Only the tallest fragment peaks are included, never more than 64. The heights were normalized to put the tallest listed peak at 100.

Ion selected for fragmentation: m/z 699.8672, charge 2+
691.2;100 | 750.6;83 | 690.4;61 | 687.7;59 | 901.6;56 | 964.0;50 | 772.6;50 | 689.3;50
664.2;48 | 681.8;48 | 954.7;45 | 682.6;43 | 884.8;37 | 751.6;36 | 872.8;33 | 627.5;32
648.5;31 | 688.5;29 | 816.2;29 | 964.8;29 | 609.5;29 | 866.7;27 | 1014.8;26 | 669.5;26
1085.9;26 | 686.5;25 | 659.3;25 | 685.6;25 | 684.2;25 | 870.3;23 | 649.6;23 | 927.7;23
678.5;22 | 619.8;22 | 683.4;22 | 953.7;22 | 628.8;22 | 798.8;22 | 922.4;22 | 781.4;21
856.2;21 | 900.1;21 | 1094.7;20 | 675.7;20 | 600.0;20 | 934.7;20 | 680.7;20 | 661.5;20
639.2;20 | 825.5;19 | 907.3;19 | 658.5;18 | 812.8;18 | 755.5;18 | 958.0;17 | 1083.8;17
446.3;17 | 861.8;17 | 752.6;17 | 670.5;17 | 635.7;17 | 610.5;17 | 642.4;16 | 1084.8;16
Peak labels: y4 446.3; y5 +Y 609.5; y6 +Y 772.6; y7 +E 901.6; y10++ +LAL 600.0; b6 627.5; b8 +YY 953.7; y6-NH3 755.5; parent-H2O++ 691.2
Top hit: AELALEYYSALR
Reliability: 0.99
Next best: -
Precursor error: +0.5 ppm
Intensity explained: 18%
Bonds covered: 5 of 11
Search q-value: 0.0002
Measured neutral mass: 1397.720 Da

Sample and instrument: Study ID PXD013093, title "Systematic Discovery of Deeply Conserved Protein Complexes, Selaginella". Sample origin: Selaginella moellendorffii. Conditions of this sample: run type: fraction series; material: green tissue; extract: native protein extract, size exclusion chromatography; fraction: SEC fraction 12. Protease for the digest: trypsin. The mass spectrometer used for acquisition was Orbitrap Fusion Lumos. Expect fragment mass errors of up to 0.5 m/z.